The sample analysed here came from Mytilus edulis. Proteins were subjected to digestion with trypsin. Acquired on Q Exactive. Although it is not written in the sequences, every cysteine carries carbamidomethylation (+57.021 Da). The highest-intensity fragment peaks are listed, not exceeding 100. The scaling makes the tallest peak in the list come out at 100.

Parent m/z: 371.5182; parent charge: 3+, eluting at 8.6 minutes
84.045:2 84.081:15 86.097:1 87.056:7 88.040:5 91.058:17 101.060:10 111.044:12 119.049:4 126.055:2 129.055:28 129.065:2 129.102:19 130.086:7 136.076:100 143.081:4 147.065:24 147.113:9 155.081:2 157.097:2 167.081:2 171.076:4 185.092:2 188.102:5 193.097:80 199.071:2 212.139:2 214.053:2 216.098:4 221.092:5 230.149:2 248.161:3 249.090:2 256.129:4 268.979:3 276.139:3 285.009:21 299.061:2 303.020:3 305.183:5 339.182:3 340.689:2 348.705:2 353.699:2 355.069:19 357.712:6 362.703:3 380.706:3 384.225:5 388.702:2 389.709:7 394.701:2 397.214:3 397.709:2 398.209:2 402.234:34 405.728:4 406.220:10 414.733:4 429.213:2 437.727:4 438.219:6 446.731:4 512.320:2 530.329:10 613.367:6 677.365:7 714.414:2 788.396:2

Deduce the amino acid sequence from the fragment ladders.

A precursor at m/z 371.5182 with charge 3+ means a neutral mass of 1111.533 Da.

Reading the y ions from the C-terminus, with water plus a proton (19.018) as the start:
y1 147.113: +128.095 = K
y2 248.161: +101.048 = T
y3 305.183: +57.022 = G
y4 402.234: +97.051 = P
y5 530.329: +128.095 = K
y6 677.365: +147.036 = M(+15.99)
The gap from the last y ion to the whole peptide (MH+) is 435.18, which corresponds to a stretch that the mass alone does not identify

Result: [gap 435.18]M(+15.99)KPGTK, incomplete where a mass is shown.

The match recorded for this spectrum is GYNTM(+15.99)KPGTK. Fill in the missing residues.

435.18: GYNT, 435.175 by calculation
Total: 1111.533 Da calculated, 1111.533 Da from the precursor.

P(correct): 99%
Marked peaks: 84.081 is imm. K-NH3; 87.056 is imm. N; 129.102 is y1-H2O; 130.086 is y1-NH3; 136.076 is imm. Y; 147.113 is y1; 155.081 is int PG; 188.102 is int NT-CO; 193.097 is a2; 216.098 is int NT; 221.092 is b2; 230.149 is y2-H2O; 248.161 is y2; 249.090 is int TM(+15.99); 256.129 is int PGT; 276.139 is int M(+15.99)K; 305.183 is y3; 339.182 is y6^2+; 357.712 is y7-CH4SO^2+; 380.706 is y7-H2O^2+; 384.225 is y4-H2O; 389.709 is y7^2+; 402.234 is y4; 414.733 is y8-CH4SO^2+; 437.727 is y8-H2O^2+; 438.219 is y8-NH3^2+; 446.731 is y8^2+; 512.320 is y5-H2O; 530.329 is y5; 613.367 is y6-CH4SO; 677.365 is y6; 714.414 is y7-CH4SO